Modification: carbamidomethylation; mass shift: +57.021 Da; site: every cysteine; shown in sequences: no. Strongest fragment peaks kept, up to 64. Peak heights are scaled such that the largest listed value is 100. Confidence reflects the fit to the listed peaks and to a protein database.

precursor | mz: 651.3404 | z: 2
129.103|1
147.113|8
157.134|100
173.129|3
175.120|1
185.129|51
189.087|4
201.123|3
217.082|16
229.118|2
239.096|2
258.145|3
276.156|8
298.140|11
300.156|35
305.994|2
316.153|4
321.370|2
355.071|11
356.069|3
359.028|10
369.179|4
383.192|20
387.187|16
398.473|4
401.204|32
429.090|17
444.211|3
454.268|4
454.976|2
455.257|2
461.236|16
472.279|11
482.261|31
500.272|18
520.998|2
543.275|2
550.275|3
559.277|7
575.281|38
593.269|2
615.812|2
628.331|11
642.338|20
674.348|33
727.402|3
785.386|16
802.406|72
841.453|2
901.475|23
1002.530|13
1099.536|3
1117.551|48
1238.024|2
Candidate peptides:
#1 AIDTVQVNGQEK - 99%
Mods: none
Precursor error: +3.0 ppm
Bonds covered: 9 of 11
Source protein: Mitochondrial Rho GTPase 2 (RHOT2, Q8IXI1)
Location: 454-465
Organism: Homo sapiens
Observed mass: 1300.666 Da
Peak annotations:
- y1-18, 129.103
- y1, 147.113
- a2, 157.134
- int. TV-28, 173.129
- b2, 185.129
- int. DT-28, 189.087
- int. TV, 201.123
- int. DT, 217.082
- int. ID, 229.118
- y2-18, 258.145
- y2, 276.156
- int. DTV-18, 298.140
- b3, 300.156
- int. DTV, 316.153
- b4-18, 383.192
- y3-17, 387.187
- b4, 401.204
- y4-17, 444.211
- y4, 461.236
- a5, 472.279
- b5-18, 482.261
- b5, 500.272
- y10-18^2, 550.275
- y10^2, 559.277
- y5, 575.281
- b6, 628.331
- p-18^2, 642.338
- y6, 674.348
- b7, 727.402
- y7-17, 785.386
- y7, 802.406
- y8, 901.475
- y9, 1002.530
- y10-18, 1099.536
- y10, 1117.551

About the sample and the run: Taxon: Homo sapiens. Peptides were fragmented with HCD.